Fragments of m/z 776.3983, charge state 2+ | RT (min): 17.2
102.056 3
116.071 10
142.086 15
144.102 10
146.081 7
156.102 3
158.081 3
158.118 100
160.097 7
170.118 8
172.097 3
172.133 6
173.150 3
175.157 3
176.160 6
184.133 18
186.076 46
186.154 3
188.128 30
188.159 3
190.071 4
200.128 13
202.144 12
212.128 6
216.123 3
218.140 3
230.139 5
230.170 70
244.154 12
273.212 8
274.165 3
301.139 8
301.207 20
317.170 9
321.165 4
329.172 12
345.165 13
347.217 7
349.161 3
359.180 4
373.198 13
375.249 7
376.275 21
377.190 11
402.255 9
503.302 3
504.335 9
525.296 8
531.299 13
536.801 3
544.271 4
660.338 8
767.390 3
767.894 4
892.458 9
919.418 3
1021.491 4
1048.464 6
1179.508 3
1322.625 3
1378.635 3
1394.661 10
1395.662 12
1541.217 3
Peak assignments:
376.275	y1 +K(tmt)
504.335	y2 +Q
892.458	y6
1021.491	y7 +E
301.207	b1 +(tmt)-A
402.255	b2 +T
531.299	b3 +E
660.338	b4 +E
919.418	b7 +DGS
1048.464	b8 +E
273.212	a1
503.302	a3
767.390	prec-H2O++
102.056	imm. E
230.170	whole tag
767.894	prec-H2O++ M+1
Best hit: (tmt)-ATEEDGSEQK(tmt), probability 0.99
Protein: Antithrombin-III (Serpinc1, P32261)
Residues: 63-72
Taxon: Mus musculus
Neutral mass: 1550.782 Da
Order not fixed by the main ion series: D5-S7

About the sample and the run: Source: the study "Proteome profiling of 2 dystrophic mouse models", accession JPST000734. This one is from Mus musculus. Experimental condition: strain: C57BL/6 background; material: tibialis anterior muscle; health: mixed: healthy and Duchenne muscular dystrophy models; time: 80 weeks of age; multiplexed genotypes: wild type, mdx, mdx52 (3 mice each); fraction: IEF fraction 16. Enzymatic digestion was performed using trypsin. The fragmentation method was HCD, and the measurements were made on Q Exactive.